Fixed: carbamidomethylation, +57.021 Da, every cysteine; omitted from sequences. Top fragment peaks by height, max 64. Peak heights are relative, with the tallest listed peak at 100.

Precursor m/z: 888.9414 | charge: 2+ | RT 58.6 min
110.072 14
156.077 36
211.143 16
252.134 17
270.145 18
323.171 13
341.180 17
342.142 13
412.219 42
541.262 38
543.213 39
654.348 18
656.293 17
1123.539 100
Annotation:
y1 156.077
y3 342.142
y5 543.213
y6 656.293
y11 1123.539
b2 211.143
b7 654.348
int(PAT-H2O) 252.134
int(PAT) 270.145
int(PATA) 341.180
int(PATAA) 412.219
int(PATAAE) 541.262
H immonium 110.072
Top hit: LPATAAEPEAAVISNGEH - 0.90
Modifications: none
Formula: C76H121N21O28
Monoisotopic mass: 1775.8690 Da
Precursor mass error: -0.4 ppm
Explained intensity: 97%
Bond coverage: 6 of 17
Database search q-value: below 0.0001

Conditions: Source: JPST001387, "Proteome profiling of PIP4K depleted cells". The sample comes from Homo sapiens. Sample details: strain: U2OS; material: cells. Proteins were digested with trypsin. For these measurements the instrument was Q Exactive.